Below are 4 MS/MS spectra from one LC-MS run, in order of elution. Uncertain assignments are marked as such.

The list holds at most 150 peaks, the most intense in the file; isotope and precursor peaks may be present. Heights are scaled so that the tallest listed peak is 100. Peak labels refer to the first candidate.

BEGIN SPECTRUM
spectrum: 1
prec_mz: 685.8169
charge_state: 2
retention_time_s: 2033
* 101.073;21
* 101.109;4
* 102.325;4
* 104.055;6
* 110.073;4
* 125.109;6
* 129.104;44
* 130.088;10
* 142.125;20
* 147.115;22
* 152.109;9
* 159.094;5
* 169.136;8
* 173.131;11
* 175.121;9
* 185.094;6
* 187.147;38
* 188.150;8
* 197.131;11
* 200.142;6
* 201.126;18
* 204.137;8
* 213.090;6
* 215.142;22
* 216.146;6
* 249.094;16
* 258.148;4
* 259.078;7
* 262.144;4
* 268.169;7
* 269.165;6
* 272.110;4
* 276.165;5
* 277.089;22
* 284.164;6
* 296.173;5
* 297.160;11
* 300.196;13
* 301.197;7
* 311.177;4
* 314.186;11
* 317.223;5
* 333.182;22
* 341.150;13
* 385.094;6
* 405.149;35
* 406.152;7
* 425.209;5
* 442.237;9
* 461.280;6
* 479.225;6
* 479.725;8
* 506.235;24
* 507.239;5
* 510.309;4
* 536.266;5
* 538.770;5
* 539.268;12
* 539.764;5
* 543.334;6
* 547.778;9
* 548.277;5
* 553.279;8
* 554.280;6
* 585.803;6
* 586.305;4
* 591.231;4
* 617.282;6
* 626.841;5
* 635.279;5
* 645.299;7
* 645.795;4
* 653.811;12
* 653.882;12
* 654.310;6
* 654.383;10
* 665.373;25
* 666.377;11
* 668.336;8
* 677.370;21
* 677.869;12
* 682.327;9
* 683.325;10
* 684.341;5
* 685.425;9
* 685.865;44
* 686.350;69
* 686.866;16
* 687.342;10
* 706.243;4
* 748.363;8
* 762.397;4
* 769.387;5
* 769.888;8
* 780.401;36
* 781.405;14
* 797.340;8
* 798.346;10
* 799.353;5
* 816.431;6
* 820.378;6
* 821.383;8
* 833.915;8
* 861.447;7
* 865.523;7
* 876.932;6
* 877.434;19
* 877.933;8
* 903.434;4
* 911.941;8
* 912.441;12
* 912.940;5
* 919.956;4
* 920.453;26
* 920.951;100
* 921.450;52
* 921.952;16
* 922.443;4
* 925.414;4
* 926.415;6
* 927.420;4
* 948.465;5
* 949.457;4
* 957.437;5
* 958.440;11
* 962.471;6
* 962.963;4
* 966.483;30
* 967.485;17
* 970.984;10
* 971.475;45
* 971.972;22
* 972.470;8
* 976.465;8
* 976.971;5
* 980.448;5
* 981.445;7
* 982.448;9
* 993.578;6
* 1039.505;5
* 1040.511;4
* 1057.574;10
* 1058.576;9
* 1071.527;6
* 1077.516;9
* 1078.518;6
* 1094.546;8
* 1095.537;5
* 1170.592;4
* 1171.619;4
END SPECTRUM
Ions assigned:
* 147.115 = y1 +K
* 333.182 = y3 +GE
* 461.280 = y4 +K
* 665.373 = y6 +GF
* 780.401 = y7 +N(+0.98)
* 966.483 = y8 +W
* 1094.546 = y9 +Q
* 547.778 = y9^2+
* 277.089 = b2 +M(+15.99)E
* 405.149 = b3 +Q
* 591.231 = b4 +W
* 129.104 = y1-H2O
* 130.088 = y1-NH3
* 258.148 = y2-H2O
* 762.397 = y7-H2O
* 948.465 = y8-H2O
* 1077.516 = y9-NH3
* 538.770 = y9-H2O^2+
* 213.090 = b2-CH4SO
* 259.078 = b2-H2O
* 341.150 = b3-CH4SO
* 249.094 = a2
* 101.073 = imm(Q)
* 101.109 = imm(K)
* 104.055 = imm(M)
* 159.094 = imm(W)
* 406.152 = b3 isotope
* 548.277 = y9^2+ isotope
* 666.377 = y6 isotope
* 781.405 = y7 isotope
* 967.485 = y8 isotope
* 1078.518 = y9-NH3 isotope
Candidates, best first:
- M(+15.99)EQWN(+0.98)GFKGEK (confidence 99%)
Elemental formula: C60H87N15O20S
Error: +16.0 ppm
Taxon: Carnobacterium divergens

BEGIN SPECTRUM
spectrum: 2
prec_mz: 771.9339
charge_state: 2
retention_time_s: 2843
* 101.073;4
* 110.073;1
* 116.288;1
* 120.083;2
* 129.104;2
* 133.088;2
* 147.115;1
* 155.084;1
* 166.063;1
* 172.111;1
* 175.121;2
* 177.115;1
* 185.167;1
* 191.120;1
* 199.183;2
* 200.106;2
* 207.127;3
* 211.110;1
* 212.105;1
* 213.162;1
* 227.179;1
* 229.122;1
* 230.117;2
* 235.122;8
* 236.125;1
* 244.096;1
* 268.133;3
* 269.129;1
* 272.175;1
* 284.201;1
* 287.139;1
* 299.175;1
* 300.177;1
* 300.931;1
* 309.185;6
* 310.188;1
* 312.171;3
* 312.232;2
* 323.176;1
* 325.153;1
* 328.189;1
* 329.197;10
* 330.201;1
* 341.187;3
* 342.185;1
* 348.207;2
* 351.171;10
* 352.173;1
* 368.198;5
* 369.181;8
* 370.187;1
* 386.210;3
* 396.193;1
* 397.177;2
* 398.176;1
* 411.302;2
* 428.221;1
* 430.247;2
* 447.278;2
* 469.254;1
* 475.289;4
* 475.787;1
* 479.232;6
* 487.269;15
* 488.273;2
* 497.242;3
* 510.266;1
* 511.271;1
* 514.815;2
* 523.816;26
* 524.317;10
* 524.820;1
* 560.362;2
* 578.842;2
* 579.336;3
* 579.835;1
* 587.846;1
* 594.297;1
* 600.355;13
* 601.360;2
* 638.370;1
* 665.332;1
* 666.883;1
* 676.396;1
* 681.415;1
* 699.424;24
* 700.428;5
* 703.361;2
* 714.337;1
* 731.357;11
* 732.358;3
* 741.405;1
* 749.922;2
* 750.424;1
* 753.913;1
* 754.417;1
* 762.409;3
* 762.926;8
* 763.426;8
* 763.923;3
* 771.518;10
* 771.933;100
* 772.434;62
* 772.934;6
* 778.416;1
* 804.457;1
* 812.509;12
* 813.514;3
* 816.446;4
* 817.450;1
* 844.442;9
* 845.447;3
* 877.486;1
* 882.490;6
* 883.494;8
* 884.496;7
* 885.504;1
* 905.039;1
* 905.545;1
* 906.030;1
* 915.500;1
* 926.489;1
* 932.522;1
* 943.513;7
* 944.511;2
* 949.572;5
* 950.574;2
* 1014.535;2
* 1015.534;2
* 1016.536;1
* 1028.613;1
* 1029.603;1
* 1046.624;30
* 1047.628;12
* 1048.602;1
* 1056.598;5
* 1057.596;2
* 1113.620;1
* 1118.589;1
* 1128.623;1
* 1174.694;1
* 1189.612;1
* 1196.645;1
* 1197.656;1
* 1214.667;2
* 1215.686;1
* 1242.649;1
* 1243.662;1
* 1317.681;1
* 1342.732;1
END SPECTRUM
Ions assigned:
* 175.121 = y1 +R
* 329.197 = y3 +PG
* 430.247 = y4 +T
* 487.269 = y5 +G
* 600.355 = y6 +I
* 699.424 = y7 +V
* 812.509 = y8 +I
* 949.572 = y9 +H
* 475.289 = y9^2+
* 1046.624 = y10 +P
* 523.816 = y10^2+
* 1174.694 = y11 +Q
* 587.846 = y11^2+
* 638.370 = y12^2+ +T
* 666.883 = y13^2+ +G
* 211.110 = b2 +LN(-17.03)
* 268.133 = b3 +G
* 369.181 = b4 +T
* 497.242 = b5 +Q
* 594.297 = b6 +P
* 731.357 = b7 +H
* 844.442 = b8 +I
* 943.513 = b9 +V
* 1056.598 = b10 +I
* 1113.620 = b11 +G
* 1214.667 = b12 +T
* 312.171 = y3-NH3
* 469.254 = y5-H2O
* 681.415 = y7-H2O
* 1028.613 = y10-H2O
* 1029.603 = y10-NH3
* 514.815 = y10-H2O^2+
* 578.842 = y11-H2O^2+
* 579.336 = y11-NH3^2+
* 351.171 = b4-H2O
* 479.232 = b5-H2O
* 714.337 = b7-NH3
* 926.489 = b9-NH3
* 341.187 = a4
* 703.361 = a7
* 816.446 = a8
* 762.926 = parent-H2O^2+
* 763.426 = parent-NH3^2+
* 771.933 = parent^2+
* 155.084 = int PG
* 185.167 = int IV-CO
* 207.127 = int PH-CO
* 212.105 = int TQ-H2O
* 213.162 = int IV
* 230.117 = int TQ
* 235.122 = int PH
* 269.129 = int GTQ-H2O
* 287.139 = int GTQ
* 348.207 = int PHI
* 447.278 = int PHIV
* 560.362 = int PHIVI
* 101.073 = imm(Q)
* 110.073 = imm(H)
* 236.125 = int PH isotope
* 330.201 = y3 isotope
* 352.173 = b4-H2O isotope
* 370.187 = b4 isotope
* 475.787 = y9^2+ isotope
* 488.273 = y5 isotope
* 524.317 = y10^2+ isotope
* 524.820 = y10^2+ 2nd isotope
* 579.835 = y11-NH3^2+ isotope
* 601.360 = y6 isotope
* 700.428 = y7 isotope
* 732.358 = b7 isotope
* 763.923 = parent-NH3^2+ isotope
* 772.434 = parent^2+ isotope
* 772.934 = parent^2+ 2nd isotope
* 813.514 = y8 isotope
* 817.450 = a8 isotope
* 845.447 = b8 isotope
* 944.511 = b9 isotope
* 950.574 = y9 isotope
* 1047.628 = y10 isotope
* 1057.596 = b10 isotope
Candidates, best first:
- LN(-17.03)GTQPHIVIGTPGR (confidence 75%)

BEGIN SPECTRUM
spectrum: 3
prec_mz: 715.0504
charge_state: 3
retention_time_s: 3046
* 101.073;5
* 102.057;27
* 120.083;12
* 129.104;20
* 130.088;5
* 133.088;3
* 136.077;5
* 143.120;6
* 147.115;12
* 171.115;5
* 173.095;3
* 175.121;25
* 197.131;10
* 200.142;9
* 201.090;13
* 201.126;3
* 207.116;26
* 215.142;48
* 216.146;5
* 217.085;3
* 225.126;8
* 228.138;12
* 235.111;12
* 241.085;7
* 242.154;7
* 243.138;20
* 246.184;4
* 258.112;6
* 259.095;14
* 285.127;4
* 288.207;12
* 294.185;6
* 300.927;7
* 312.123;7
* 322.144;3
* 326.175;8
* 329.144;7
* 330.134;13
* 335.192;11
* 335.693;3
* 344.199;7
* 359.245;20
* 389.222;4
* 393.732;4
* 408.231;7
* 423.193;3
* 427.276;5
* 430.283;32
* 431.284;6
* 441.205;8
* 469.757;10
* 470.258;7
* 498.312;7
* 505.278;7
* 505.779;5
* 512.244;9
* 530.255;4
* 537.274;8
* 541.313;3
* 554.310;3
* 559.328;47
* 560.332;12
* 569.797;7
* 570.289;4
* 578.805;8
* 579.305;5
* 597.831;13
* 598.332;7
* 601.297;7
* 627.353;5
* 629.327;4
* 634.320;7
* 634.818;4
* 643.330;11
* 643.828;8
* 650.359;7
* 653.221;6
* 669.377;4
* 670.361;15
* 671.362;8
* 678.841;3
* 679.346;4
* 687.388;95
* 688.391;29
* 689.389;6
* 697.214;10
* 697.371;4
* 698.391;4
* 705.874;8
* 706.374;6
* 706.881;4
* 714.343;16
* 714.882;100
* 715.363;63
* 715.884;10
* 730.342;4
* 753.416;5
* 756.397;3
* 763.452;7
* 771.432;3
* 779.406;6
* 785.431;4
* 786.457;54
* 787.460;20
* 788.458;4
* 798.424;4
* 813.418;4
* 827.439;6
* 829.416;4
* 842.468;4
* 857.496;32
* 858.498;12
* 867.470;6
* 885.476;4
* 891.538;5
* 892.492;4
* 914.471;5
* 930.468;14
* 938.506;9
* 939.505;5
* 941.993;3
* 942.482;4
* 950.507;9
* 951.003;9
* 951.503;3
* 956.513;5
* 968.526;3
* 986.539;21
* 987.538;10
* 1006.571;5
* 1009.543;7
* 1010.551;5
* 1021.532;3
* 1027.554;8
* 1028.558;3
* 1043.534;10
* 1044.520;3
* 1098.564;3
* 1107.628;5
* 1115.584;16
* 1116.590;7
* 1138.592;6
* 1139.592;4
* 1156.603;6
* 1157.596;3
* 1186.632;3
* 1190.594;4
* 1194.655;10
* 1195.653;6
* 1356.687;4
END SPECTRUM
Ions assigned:
* 175.121 = y1 +R
* 288.207 = y2 +I
* 359.245 = y3 +A
* 430.283 = y4 +A
* 559.328 = y5 +E
* 687.388 = y6 +Q
* 344.199 = y6^2+
* 786.457 = y7 +V
* 393.732 = y7^2+
* 857.496 = y8 +A
* 986.539 = y9 +E
* 1115.584 = y10 +E
* 1186.632 = y11 +A
* 842.468 = y16^2+
* 950.507 = y18^2+ +TD
* 243.138 = b2 +EL
* 530.255 = b5 +TDA
* 771.432 = b7 +KL
* 885.476 = b8 +N
* 956.513 = b9 +A
* 1027.554 = b10 +A
* 1156.603 = b11 +E
* 578.805 = b11^2+
* 643.330 = b12^2+ +E
* 1356.687 = b13 +A
* 678.841 = b13^2+
* 541.313 = y5-H2O
* 669.377 = y6-H2O
* 670.361 = y6-NH3
* 335.192 = y6-H2O^2+
* 968.526 = y9-H2O
* 1098.564 = y10-NH3
* 941.993 = y18-NH3^2+
* 225.126 = b2-H2O
* 326.175 = b3-H2O
* 441.205 = b4-H2O
* 512.244 = b5-H2O
* 867.470 = b8-H2O
* 938.506 = b9-H2O
* 469.757 = b9-H2O^2+
* 1009.543 = b10-H2O
* 505.278 = b10-H2O^2+
* 1138.592 = b11-H2O
* 569.797 = b11-H2O^2+
* 570.289 = b11-NH3^2+
* 634.320 = b12-H2O^2+
* 102.057 = a1
* 215.142 = a2
* 143.120 = int AV-CO
* 171.115 = int AV
* 173.095 = int AE-CO
* 200.142 = int AK
* 201.090 = int AE
* 217.085 = int TD
* 228.138 = int LN
* 241.085 = int EE-H2O
* 258.112 = int QE
* 259.095 = int EE
* 312.123 = int AEE-H2O
* 330.134 = int AEE
* 101.073 = imm(Q)
* 216.146 = a2 isotope
* 335.693 = y6-H2O^2+ isotope
* 431.284 = y4 isotope
* 470.258 = b9-H2O^2+ isotope
* 505.779 = b10-H2O^2+ isotope
* 560.332 = y5 isotope
* 579.305 = b11^2+ isotope
* 634.818 = b12-H2O^2+ isotope
* 643.828 = b12^2+ isotope
* 671.362 = y6-NH3 isotope
* 679.346 = b13^2+ isotope
* 688.391 = y6 isotope
* 689.389 = y6 2nd isotope
* 787.460 = y7 isotope
* 788.458 = y7 2nd isotope
* 858.498 = y8 isotope
* 939.505 = b9-H2O isotope
* 951.003 = y18^2+ isotope
* 951.503 = y18^2+ 2nd isotope
* 987.538 = y9 isotope
* 1010.551 = b10-H2O isotope
* 1028.558 = b10 isotope
* 1116.590 = y10 isotope
* 1139.592 = b11-H2O isotope
Candidates, best first:
- ELTDAKLNAAEEAVQEAAIR selected as M+1 (confidence 99%)
Elemental formula: C90H152N26O34
Taxon: Carnobacterium divergens

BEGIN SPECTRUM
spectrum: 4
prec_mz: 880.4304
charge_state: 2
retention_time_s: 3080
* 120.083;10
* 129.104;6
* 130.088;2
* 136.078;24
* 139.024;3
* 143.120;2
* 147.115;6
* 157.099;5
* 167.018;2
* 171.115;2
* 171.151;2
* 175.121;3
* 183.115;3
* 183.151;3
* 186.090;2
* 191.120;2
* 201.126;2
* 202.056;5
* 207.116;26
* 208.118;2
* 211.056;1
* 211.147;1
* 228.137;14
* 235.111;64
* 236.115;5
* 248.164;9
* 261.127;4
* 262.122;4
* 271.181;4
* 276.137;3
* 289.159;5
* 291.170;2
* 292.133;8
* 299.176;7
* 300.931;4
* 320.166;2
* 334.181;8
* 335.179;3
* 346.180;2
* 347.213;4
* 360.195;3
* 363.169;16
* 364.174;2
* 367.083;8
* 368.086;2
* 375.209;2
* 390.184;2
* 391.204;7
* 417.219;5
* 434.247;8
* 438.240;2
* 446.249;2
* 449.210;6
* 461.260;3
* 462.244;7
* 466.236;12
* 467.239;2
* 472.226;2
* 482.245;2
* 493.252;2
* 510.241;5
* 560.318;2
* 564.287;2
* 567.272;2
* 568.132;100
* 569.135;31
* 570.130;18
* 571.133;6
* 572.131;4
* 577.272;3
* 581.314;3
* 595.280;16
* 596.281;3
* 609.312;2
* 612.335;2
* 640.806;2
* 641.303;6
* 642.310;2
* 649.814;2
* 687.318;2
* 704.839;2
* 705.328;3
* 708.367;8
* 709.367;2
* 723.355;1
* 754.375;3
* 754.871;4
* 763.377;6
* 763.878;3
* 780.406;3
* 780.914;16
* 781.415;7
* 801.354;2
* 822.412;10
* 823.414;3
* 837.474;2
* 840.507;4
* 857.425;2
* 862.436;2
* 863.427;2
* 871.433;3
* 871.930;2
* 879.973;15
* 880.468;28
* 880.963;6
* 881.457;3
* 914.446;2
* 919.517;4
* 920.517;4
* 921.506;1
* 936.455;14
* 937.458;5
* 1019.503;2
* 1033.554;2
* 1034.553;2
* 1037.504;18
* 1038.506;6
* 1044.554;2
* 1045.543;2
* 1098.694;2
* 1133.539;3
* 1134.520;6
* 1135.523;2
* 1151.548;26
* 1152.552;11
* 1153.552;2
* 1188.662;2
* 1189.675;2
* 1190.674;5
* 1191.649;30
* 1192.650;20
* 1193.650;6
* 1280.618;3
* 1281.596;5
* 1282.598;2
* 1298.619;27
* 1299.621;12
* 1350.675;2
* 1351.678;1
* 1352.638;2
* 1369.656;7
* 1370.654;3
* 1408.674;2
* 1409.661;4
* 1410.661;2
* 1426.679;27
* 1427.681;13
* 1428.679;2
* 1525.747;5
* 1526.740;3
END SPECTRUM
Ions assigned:
* 147.115 = y1 +K
* 248.164 = y2 +T
* 466.236 = y3 +W(+31.99)
* 595.280 = y4 +E
* 708.367 = y5 +L
* 822.412 = y6 +N
* 936.455 = y7 +N
* 1037.504 = y8 +T
* 1151.548 = y9 +N
* 1298.619 = y10 +F
* 649.814 = y10^2+
* 1369.656 = y11 +A
* 1426.679 = y12 +G
* 1525.747 = y13 +V
* 763.377 = y13^2+
* 235.111 = b2 +YA
* 334.181 = b3 +V
* 391.204 = b4 +G
* 462.244 = b5 +A
* 609.312 = b6 +F
* 723.355 = b7 +N
* 129.104 = y1-H2O
* 130.088 = y1-NH3
* 449.210 = y3-NH3
* 577.272 = y4-H2O
* 1133.539 = y9-H2O
* 1134.520 = y9-NH3
* 567.272 = y9-H2O^2+
* 1280.618 = y10-H2O
* 1281.596 = y10-NH3
* 640.806 = y10-H2O^2+
* 641.303 = y10-NH3^2+
* 1352.638 = y11-NH3
* 1408.674 = y12-H2O
* 1409.661 = y12-NH3
* 704.839 = y12-H2O^2+
* 705.328 = y12-NH3^2+
* 754.375 = y13-H2O^2+
* 754.871 = y13-NH3^2+
* 207.116 = a2
* 434.247 = a5
* 581.314 = a6
* 143.120 = int AV-CO
* 157.099 = int VG
* 171.115 = int AV
* 228.137 = int NL
* 262.122 = int FN
* 276.137 = int GAF
* 299.176 = int AVGA
* 363.169 = int FNT
* 375.209 = int VGAF
* 390.184 = int GAFN
* 120.083 = imm(F)
* 136.078 = imm(Y)
* 208.118 = a2 isotope
* 236.115 = b2 isotope
* 364.174 = int FNT isotope
* 467.239 = y3 isotope
* 596.281 = y4 isotope
* 709.367 = y5 isotope
* 763.878 = y13^2+ isotope
* 823.414 = y6 isotope
* 937.458 = y7 isotope
* 1038.506 = y8 isotope
* 1135.523 = y9-NH3 isotope
* 1152.552 = y9 isotope
* 1153.552 = y9 2nd isotope
* 1282.598 = y10-NH3 isotope
* 1299.621 = y10 isotope
* 1370.654 = y11 isotope
* 1410.661 = y12-NH3 isotope
* 1427.681 = y12 isotope
* 1428.679 = y12 2nd isotope
* 1526.740 = y13 isotope
Candidates, best first:
- YAVGAFNTNNLEW(+31.99)TK (confidence 90%)
Elemental formula: C79H114N20O26
Error: +14.2 ppm

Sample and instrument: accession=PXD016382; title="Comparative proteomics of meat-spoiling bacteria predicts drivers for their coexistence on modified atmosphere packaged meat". Conditions of this sample: material: bacterial cells; medium: meat simulation medium; time: exponential growth phase. The sample was digested using trypsin. Run on Q Exactive HF-X, fragmented with HCD.